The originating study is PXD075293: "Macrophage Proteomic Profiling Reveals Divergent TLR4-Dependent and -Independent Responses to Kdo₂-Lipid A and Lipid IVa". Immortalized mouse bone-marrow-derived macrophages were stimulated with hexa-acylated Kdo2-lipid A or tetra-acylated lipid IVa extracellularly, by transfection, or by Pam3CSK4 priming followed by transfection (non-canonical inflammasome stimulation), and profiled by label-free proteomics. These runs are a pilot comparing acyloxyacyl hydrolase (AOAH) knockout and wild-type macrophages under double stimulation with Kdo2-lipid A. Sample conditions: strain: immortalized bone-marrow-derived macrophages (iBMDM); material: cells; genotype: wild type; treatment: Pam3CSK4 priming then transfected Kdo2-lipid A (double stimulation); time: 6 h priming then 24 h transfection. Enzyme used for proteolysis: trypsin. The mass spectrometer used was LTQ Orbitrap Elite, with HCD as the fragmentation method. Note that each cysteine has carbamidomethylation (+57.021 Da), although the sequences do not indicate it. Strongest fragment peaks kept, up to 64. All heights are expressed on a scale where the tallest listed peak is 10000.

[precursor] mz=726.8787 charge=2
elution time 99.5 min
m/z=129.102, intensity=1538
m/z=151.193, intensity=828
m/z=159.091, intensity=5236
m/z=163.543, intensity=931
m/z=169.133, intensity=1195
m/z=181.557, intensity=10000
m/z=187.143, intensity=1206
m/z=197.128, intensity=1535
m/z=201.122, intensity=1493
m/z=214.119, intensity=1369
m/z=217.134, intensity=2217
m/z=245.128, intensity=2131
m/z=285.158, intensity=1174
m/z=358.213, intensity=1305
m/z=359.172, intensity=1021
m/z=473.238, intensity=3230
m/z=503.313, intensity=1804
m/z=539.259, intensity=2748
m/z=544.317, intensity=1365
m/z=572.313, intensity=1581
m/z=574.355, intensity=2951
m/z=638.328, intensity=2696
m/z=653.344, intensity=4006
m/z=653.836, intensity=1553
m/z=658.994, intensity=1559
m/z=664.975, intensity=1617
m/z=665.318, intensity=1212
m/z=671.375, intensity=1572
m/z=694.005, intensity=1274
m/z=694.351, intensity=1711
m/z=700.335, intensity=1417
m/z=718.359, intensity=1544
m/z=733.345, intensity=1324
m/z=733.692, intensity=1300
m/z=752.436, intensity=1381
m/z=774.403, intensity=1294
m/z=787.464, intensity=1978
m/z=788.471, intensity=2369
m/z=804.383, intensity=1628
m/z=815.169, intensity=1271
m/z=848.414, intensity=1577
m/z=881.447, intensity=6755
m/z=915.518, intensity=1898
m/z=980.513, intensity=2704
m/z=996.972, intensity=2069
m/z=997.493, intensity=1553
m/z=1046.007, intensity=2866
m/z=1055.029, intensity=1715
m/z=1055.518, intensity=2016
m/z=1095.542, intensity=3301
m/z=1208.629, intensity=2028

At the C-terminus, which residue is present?
Arginine [R].

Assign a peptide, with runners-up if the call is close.
FPLDVGSVVGYSGR (confidence 99%)

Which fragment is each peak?
217.134: a2
245.128: b2
358.213: b3
473.238: b4
539.259: y5
544.317: a5
572.313: b5
638.328: y6
653.344: y13++
718.359: prec-NH3++
881.447: y9
980.513: y10
1095.542: y11
1208.629: y12

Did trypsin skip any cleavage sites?
The peptide contains none.

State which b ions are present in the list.
b2, b3, b4 and b5.